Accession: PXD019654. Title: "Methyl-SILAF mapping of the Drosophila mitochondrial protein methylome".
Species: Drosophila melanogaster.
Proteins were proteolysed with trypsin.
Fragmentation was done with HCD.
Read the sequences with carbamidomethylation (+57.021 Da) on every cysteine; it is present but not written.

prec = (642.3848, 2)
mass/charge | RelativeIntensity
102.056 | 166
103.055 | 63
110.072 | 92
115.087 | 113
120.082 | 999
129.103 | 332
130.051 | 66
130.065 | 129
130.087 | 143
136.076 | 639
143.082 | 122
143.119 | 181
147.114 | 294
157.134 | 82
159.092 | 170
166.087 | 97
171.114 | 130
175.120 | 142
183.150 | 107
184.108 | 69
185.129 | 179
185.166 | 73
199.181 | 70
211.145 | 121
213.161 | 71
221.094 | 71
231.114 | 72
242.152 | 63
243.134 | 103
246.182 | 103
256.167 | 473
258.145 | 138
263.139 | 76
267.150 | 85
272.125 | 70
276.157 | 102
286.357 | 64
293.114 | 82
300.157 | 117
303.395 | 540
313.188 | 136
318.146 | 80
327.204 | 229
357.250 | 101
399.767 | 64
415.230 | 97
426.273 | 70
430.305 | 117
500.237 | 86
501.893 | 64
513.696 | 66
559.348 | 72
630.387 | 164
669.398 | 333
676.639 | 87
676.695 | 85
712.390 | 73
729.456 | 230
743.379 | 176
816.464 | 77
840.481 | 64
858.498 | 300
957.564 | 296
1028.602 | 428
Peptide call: AAIAVEVAEALVK
How sure: 99%
Modifications: none | Calculated monoisotopic mass: 1282.7497 Da | Bonds covered: 10 of 12 | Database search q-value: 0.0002 | Order not fixed by the main ion series: A10-L11
Fragment annotation:
immonium E 102.056
a2 115.087
y1-H2O 129.103
y1-NH3 130.087
b2 143.082
y1 147.114
y2 246.182
b3 256.167
internal AEA 272.125
internal AVE 300.157
b4 327.204
b5 426.273
y4 430.305
y5 559.348
y6 630.387
y7 729.456
y8-H2O 840.481
y8 858.498
y9 957.564
y10 1028.602